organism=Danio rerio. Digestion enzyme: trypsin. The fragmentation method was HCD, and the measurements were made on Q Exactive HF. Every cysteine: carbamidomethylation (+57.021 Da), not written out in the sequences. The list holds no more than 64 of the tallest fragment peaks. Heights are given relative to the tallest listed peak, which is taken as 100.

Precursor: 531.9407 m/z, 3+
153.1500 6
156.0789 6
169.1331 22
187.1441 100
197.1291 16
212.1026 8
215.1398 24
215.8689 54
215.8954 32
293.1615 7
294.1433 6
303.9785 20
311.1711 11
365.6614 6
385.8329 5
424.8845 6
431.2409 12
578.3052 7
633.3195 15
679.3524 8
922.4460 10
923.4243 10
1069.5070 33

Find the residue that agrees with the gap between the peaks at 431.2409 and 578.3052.
Difference 147.0643, in line with phenylalanine (F) (residue mass 147.0684).

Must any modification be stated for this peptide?
No modification to report.

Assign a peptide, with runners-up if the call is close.
TLNPVFNETFHFK, 99%

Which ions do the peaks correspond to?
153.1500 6 n/a
156.0789 6 n/a
169.1331 22 n/a
187.1441 100 a(2)
197.1291 16 b(2)-H2O
212.1026 8 internal-NP
215.1398 24 b(2)
215.8689 54 n/a
215.8954 32 n/a
293.1615 7 n/a
294.1433 6 n/a
303.9785 20 n/a
311.1711 11 b(3)-H2O
365.6614 6 n/a
385.8329 5 n/a
424.8845 6 n/a
431.2409 12 y(3)
578.3052 7 y(4)
633.3195 15 y(10) 2+
679.3524 8 y(5)
922.4460 10 y(7)
923.4243 10 n/a
1069.5070 33 y(8)

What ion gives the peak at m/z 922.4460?
m/z 922.4460, ion y(7), the last 7 residues (NETFHFK), charge 1+.

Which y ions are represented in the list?
y3, y4, y5, y7, y8 and y10.

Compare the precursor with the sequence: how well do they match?
The theoretical value, m/z 531.9402, yields a relative error of +1.0 ppm.

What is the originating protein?
Synaptotagmin-2 isoform X1 (syt2a, A0AC58INT1), residues 207 to 219.